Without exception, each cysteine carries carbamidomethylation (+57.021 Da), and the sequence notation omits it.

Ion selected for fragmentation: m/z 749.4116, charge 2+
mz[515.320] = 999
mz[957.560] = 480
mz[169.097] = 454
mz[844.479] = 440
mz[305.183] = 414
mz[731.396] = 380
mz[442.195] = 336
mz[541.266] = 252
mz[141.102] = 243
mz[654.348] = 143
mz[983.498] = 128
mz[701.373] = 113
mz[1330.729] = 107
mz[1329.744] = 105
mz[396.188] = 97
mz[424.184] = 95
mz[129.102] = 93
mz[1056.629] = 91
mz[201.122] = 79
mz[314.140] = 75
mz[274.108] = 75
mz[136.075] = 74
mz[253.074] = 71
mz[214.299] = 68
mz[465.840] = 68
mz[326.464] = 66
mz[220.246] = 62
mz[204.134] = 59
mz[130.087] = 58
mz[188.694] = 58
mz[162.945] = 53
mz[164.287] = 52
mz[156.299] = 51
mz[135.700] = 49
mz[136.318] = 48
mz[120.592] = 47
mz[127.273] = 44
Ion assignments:
y2: 204.13
y3: 305.18
y5: 515.32
y7: 731.40
y8: 844.48
y9: 957.56
y10: 1056.63
y13: 1329.74
b2: 169.10
b5: 442.20
b6: 541.27
b7: 654.35
b10: 983.50
y1-H2O: 129.10
y1-NH3: 130.09
b5-H2O: 424.18
a2: 141.10
Possible sequences:
1. PATGDVIITDPITGK | 99%
Modifications: none
Elemental formula: C66H112N16O23
Monoisotopic mass: 1496.8086 Da
Share of listed intensity explained: 78%
Backbone bonds with an ion: 8 of 14
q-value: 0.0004
Precursor neutral mass: 1496.809 Da
Order not shown by the fragments: P1-A2, T3-D5, T9-D10, P11-I12, G14-K15

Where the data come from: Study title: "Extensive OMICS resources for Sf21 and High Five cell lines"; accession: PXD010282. The study covers Spodoptera frugiperda and Trichoplusia ni. The sample: strain: High Five; material: cells; extract: tryptic peptides, high pH reversed-phase prefractionated; method: MaxQuant Andromeda peak list, HCD FTMS. Digestion: trypsin. These are deconvoluted peaks, so an ion of higher charge, the precursor included, can appear at its 1+ m/z.